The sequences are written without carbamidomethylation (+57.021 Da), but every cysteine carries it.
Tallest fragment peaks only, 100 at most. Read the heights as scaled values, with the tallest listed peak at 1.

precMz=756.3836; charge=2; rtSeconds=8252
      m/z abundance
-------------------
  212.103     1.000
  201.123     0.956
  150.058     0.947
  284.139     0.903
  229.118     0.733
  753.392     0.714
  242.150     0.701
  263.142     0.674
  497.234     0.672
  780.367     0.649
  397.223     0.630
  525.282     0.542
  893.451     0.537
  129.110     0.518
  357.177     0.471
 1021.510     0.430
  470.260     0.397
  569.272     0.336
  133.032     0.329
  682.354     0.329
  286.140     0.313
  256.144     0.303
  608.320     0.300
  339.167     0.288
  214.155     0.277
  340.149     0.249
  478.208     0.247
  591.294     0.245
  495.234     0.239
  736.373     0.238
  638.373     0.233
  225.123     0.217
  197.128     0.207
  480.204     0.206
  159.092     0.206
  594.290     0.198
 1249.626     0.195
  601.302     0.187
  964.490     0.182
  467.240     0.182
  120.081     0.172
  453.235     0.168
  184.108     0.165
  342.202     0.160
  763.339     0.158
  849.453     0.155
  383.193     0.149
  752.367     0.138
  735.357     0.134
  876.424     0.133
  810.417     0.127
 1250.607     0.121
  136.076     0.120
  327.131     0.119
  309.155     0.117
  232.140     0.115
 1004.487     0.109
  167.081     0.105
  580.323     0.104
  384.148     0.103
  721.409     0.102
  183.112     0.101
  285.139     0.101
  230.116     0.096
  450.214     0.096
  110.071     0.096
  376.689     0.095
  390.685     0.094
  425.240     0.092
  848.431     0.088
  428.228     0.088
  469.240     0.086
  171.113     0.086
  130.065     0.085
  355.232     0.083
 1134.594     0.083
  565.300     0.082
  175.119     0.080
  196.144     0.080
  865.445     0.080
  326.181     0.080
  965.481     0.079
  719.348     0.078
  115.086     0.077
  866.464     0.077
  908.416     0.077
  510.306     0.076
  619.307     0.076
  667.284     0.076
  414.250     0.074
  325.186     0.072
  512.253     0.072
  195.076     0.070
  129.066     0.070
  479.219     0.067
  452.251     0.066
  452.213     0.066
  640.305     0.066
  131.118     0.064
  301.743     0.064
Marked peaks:
150.058  y1
159.092  imm(W)
171.113  b2
263.142  y2
286.140  b3
309.155  PNP internal
327.131  DPN internal
342.202  IDL internal
355.232  LQI internal
357.177  QID internal
383.193  b4
384.148  GDPN internal
397.223  PWL internal
428.228  WLQ internal
469.240  a5
470.260  LQID internal
480.204  b5-NH3
495.234  PNPW internal
497.234  b5
525.282  PWLQ internal
594.290  b6
601.302  y5-H2O
608.320  PNPWL internal
619.307  y5
736.373  PNPWLQ internal
752.367  a7
753.392  PWLQID internal
763.339  b7-NH3
780.367  b7
876.424  b8-NH3
893.451  b8
1004.487  b9-NH3
1021.510  b9
1134.594  b10
1249.626  b11
ID: IGDPNPWLQIDLM [confident]
Calculated mass: 1510.7490 Da | Mass error: +2.4 ppm | Share of listed intensity explained: 45% | Bonds covered: 11 of 12 | Protein match: Contactin-associated protein 1 (CNTNAP1, P78357) | Organism: Homo sapiens | Observed mass: 1510.753 Da | Order taken from the database: I1-G2

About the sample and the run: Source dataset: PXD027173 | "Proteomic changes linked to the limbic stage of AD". The sample was prepared from Homo sapiens. The sample: material: brain tissue, entorhinal cortex; clinical group: Alzheimer's disease (Braak stage III-IV); extract: NAS-d3 chemical acetylation, unenriched peptides (global proteome and acetylome). The sample was digested using trypsin. Measured on Q Exactive HF (HCD).